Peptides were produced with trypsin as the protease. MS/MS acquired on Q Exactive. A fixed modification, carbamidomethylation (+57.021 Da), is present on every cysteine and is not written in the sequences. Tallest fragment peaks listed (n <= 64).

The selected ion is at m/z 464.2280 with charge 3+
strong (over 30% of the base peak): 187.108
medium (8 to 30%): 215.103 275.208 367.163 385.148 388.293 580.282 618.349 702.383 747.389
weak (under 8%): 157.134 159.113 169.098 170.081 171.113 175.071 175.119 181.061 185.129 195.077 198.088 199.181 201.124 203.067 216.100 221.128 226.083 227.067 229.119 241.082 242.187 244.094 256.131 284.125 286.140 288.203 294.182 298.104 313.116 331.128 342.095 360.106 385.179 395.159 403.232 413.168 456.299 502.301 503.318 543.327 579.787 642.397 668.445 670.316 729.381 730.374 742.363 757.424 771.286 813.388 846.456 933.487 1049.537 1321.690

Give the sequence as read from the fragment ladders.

Converting the precursor at m/z 464.2280 (3+) to neutral mass gives 1389.662 Da.

y series, reading in from the C-terminus, initial value water plus a proton (19.018):
y2 275.208: +256.190 = a mass that would fit K + K
y3 388.293: +113.085 = L/I
y4 503.318: +115.025 = D
y5 618.349: +115.031 = D
y6 747.389: +129.040 = E
y7 846.456: +99.067 = V
y8 933.487: +87.031 = S
How far from the last y ion to MH+? 457.18 = an unassigned stretch

So far the sequence reads [gap 457.18]SVEDDL[gap 256.190], with masses in place of the unread parts. I and L are not distinguished.

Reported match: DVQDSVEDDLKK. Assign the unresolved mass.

DVQD weighs 457.181, for the gap of 457.18.
KK weighs 256.190, for the gap of 256.190.
Its calculated mass is 1389.662 Da, and the precursor gives 1389.662.

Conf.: 0.99
Matched peaks: a2 187.11, y6 747.39, b2 215.10, y5 618.35, y2 275.21, y10-NH3 2+ 580.28, y3 388.29, y4 503.32, int QD 244.09, int EDD 360.11, y8 933.49, y7 846.46, int EDD-H2O 342.10, int DS 203.07, y6-H2O 729.38, y10-H2O 2+ 579.79, int DS-CO 175.07, int VE-CO 201.12, int LK 242.19, int VE 229.12